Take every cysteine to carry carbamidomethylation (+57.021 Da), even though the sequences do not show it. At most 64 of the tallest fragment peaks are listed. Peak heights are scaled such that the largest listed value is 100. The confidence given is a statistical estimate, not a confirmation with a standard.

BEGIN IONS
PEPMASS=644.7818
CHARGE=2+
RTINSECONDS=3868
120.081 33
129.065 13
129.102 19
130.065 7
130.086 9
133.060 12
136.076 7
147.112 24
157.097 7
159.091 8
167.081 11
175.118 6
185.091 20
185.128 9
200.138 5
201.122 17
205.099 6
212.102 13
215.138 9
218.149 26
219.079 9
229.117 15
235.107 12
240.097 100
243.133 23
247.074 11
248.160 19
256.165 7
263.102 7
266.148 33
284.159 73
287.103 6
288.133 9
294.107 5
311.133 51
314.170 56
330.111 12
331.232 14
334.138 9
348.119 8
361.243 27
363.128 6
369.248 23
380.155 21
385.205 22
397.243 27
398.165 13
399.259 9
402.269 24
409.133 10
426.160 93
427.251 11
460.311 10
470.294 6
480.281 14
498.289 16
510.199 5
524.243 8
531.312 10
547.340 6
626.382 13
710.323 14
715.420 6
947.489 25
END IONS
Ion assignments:
y(1): 133.060
b(5): 524.243
b(6): 710.323
y(2)-NH3: 247.074
imm(W): 159.091
Suggested sequence: HGTDLWIDSMN (low)

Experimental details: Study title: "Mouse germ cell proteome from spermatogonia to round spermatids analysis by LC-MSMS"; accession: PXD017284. Material from Mus musculus was analysed. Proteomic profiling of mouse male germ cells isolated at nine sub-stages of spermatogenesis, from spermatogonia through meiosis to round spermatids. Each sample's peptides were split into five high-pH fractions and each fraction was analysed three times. Sample details: material: male germ cells; fraction: fraction 1. Digestion of the proteins employed trypsin. The peptide ions were fragmented by HCD; the mass spectrometer was Q Exactive HF.